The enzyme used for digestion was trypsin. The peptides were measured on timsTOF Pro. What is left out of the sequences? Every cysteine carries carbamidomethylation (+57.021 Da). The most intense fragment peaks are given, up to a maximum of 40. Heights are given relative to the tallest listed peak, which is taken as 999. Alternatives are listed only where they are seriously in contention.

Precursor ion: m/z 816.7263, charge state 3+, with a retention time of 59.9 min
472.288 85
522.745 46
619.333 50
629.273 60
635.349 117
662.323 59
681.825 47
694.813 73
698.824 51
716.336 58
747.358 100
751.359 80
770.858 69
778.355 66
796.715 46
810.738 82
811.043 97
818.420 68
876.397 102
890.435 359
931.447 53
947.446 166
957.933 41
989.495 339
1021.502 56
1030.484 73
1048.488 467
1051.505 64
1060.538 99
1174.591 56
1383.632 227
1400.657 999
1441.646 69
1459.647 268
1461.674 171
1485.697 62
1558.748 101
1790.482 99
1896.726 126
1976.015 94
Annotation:
472.288: y4
635.349: y5 +Y
890.435: y8 +N(-nh3)GT
989.495: y9 +V
1060.538: y10 +A
1174.591: y11 +N
1400.657: y13 +PE
751.359: y14^2+ +T
747.358: b7
876.397: b8 +E
947.446: b9 +A
1048.488: b10 +T
694.813: b13^2+ +PEN
1459.647: b14 +A
1558.748: b15 +V
1383.632: y13-17
778.355: y15-17^2+
1030.484: b10-18
629.273: b12-17^2+
1441.646: b14-18
770.858: b15-18^2+
810.738: p-18^3+
811.043: p-17^3+
Candidates, best first: {"KDGEAFVEATPENAVN(-nh3)GTYPLSR": "tentative, 40%"}
Measured neutral mass: 2447.157 Da